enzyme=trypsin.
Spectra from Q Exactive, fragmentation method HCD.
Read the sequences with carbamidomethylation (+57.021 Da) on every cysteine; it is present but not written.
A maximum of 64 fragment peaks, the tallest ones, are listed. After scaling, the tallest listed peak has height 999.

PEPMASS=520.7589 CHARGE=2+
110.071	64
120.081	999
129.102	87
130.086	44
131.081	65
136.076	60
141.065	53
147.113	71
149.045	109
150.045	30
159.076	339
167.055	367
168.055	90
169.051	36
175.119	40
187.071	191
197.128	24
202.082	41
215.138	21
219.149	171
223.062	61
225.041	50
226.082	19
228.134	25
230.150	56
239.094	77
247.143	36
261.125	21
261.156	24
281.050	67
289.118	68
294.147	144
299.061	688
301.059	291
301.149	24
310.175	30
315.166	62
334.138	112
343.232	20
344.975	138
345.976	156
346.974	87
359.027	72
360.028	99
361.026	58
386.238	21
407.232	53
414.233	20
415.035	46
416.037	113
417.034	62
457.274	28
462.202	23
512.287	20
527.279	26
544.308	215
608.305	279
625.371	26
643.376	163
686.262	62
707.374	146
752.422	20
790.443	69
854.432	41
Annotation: immonium F 120.08, y1-18 129.10, y1-17 130.09, y1 147.11, a2 159.08, b2 187.07, y2-64 230.15, y2 294.15, internal-VSN 301.15, internal-SNL 315.17, b3 334.14, y3-64 343.23, y3 407.23, internal-VSNL 414.23, y4-64 457.27, internal-SNLM(ox) 462.20, y5-64 544.31, y5 608.31, y6-64 643.38, y6 707.37, y7-64 790.44
Top candidate: DAFVSNLM(ox)K (confident)
Formula: C45H73N11O15S; Theoretical neutral mass: 1039.5008 Da; Error: +2.3 ppm; Share of listed intensity explained: 46%; Cleavages seen: 6 of 8; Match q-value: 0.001; Precursor neutral mass: 1039.503 Da